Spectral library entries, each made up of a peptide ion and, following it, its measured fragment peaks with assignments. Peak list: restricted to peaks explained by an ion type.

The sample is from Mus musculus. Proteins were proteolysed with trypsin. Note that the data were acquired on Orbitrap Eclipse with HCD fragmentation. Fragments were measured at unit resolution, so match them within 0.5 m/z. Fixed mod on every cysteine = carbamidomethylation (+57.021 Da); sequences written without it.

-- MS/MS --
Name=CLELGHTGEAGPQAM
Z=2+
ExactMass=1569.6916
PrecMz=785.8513
mass	RelativeIntensity	annotation
221.12	23	y2
246.20	100	a2
274.14	41	b2
403.11	59	b3
429.29	25	y4-NH3
446.22	41	y4
574.29	42	y6
675.90	31	b13 2+
777.03	71	precursor-H2O 2+
997.53	72	b9
1050.43	26	b10-H2O
1055.47	32	y11
How sure: 0.99

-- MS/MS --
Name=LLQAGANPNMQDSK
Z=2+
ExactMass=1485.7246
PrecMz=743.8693
mass	RelativeIntensity	annotation
199.16	48	a2
227.18	22	b2
234.11	12	y2
349.32	7	y3
355.29	22	b3
426.25	9	b4
477.18	8	y4
608.27	17	y5
734.73	7	precursor-H2O 2+
819.31	100	y7
933.47	51	y8
1004.46	23	y9
1061.43	71	y10
How sure: 0.99

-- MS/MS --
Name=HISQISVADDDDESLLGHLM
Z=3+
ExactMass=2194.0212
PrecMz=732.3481
mass	RelativeIntensity	annotation
223.25	32	a2
251.18	50	b2
333.88	41	b6 2+
400.12	44	y3
457.23	100	y4
458.29	39	y4 M+1
466.26	52	b4
570.45	69	y5
571.63	32	y5 M+1
579.31	79	b5
580.18	33	b5 M+1
683.39	59	y6
684.34	28	y6 M+1
765.39	81	b7 or y14 2+
770.46	48	y7
771.49	28	y7 M+1
836.45	33	b8
899.46	27	y8
951.54	28	b9
1014.59	28	y9
How sure: 0.99

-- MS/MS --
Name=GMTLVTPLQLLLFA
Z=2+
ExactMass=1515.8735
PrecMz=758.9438
mass	RelativeIntensity	annotation
189.06	18	b2
237.14	100	y2
272.15	43	b3-H2O
290.11	69	b3
375.31	15	a4
385.28	49	b4-H2O
403.17	38	b4
502.41	24	b5
585.33	21	b6-H2O
914.60	21	y8
923.53	15	b9-H2O
1015.64	41	y9
1036.55	15	b10-H2O
1054.53	46	b10
How sure: 0.99